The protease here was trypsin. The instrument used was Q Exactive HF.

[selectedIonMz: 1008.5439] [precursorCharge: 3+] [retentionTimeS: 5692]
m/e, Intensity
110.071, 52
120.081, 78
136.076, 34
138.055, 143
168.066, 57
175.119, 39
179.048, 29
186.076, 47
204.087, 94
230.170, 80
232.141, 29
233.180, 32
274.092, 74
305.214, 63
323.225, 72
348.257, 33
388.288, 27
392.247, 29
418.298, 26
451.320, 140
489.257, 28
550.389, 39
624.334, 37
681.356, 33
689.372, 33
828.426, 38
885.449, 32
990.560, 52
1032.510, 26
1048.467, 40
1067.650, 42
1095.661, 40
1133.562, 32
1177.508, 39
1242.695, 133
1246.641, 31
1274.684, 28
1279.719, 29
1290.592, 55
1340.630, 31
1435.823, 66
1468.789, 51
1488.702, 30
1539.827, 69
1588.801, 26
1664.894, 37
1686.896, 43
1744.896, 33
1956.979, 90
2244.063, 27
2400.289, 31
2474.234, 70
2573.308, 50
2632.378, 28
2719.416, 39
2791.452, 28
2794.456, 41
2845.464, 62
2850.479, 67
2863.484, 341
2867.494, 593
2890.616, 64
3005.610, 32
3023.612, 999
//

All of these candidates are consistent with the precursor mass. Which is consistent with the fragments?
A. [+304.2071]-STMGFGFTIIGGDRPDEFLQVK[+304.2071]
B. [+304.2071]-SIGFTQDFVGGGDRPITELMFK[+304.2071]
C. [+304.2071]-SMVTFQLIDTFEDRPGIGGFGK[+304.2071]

Answer: A

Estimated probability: 99%
Peak assignments: prec = 3023.612; y1 = 451.320; b16 = 1956.979; Imm-F = 120.081; b20 = 2474.234; y9 = 1435.823; cleaved tag = 305.214; b21 = 2573.308; y6 = 1067.650; y2 = 550.389; b5 = 828.426; y12 = 1664.894; b3 = 624.334; b4 = 681.356; b14 = 1744.896; b6 = 885.449; b8 = 1133.562; y19 = 2400.289; b9 = 1246.641; b1 = 392.247; y8 = 1279.719; y21 = 2632.378; b13 = 1588.801; b7 = 1032.510